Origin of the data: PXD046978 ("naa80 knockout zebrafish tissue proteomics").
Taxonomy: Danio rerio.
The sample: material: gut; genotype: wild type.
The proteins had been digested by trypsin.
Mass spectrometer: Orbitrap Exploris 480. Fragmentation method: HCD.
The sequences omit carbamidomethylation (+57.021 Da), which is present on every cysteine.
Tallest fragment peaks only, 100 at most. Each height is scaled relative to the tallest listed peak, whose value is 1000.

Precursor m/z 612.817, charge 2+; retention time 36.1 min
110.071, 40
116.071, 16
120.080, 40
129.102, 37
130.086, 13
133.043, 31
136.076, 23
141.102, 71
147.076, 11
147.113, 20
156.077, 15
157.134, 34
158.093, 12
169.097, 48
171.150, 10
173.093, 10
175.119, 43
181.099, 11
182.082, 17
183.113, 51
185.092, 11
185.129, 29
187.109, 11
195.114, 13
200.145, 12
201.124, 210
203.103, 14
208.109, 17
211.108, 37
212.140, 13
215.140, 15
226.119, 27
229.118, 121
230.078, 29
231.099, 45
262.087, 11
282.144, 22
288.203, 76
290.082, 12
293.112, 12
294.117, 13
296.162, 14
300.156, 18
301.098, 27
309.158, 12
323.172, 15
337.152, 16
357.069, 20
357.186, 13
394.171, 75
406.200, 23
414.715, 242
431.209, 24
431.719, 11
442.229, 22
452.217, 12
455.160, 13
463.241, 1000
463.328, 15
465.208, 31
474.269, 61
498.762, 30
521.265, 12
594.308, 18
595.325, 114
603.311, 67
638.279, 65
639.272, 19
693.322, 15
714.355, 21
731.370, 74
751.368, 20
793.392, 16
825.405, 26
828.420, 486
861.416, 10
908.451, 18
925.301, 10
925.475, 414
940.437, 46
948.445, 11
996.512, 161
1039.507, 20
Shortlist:
  EVAPPQEGEIR: 0.99
Chemical formula: C52H85N15O19
Monoisotopic mass: 1223.6146 Da
Bonds covered: 8 of 10
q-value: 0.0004
Taxon: Danio rerio
Residues whose order the peaks leave open: E1-V2, G8-E9
Fragment matches: 463.24: y8^2, 828.42: y7, 925.48: y8, 414.72: y7^2, 201.12: a2, 996.51: y9, 229.12: b2, 288.20: y2, 731.37: y6, 141.10: AP-CO internal, 603.31: y5, 638.28: PPQEGE internal, 474.27: y4, 169.10: AP internal, 175.12: y1, 211.11: b2-H2O, 498.76: y9^2, 226.12: PQ internal, 406.20: y7-NH3^2, 282.14: b3-H2O, 751.37: b7, 300.16: b3, 908.45: y8-NH3, 323.17: PPQ internal, 195.11: PP internal, 357.19: y6-H2O^2, 158.09: y1-NH3, 452.22: PPQE internal